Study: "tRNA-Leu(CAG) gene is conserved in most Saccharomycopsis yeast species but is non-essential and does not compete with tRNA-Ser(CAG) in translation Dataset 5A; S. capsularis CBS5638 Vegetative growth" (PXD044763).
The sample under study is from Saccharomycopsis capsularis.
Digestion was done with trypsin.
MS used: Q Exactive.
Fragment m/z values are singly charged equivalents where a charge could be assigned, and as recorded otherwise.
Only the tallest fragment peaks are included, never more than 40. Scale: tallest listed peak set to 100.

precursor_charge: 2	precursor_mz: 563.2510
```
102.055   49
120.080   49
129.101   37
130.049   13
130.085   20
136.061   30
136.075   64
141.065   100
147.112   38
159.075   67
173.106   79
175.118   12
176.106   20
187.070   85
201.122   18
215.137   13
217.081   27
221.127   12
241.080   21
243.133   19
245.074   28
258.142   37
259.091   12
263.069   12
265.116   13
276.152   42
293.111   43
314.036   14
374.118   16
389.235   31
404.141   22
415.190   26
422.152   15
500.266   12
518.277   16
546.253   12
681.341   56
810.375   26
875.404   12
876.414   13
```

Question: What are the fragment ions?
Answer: 102.055 [Imm-E]; 129.101 [y1-H2O]; 130.085 [y1-NH3]; 136.075 [Imm-Y]; 147.112 [y1]; 159.075 [a2]; 187.070 [b2]; 215.137 [internal EI-CO]; 217.081 [internal DE-CO]; 241.080 [internal EE-H2O]; 243.133 [internal EI]; 245.074 [internal DE]; 258.142 [y2-H2O]; 259.091 [internal EE]; 265.116 [internal EY-CO]; 276.152 [y2]; 293.111 [internal EY]; 374.118 [internal DEE]; 389.235 [y3]; 404.141 [internal EEY-H2O]; 422.152 [internal EEY]; 500.266 [y4-H2O]; 518.277 [y4]; 681.341 [y5]; 810.375 [y6]

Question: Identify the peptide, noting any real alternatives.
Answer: ADEEYEIEK (99%)

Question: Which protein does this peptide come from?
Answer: H(+)-transporting V1 sector ATPase subunit E (DASC09_051270, A0AAV5QTA6, Saccharomycopsis crataegensis), residues 38 to 46.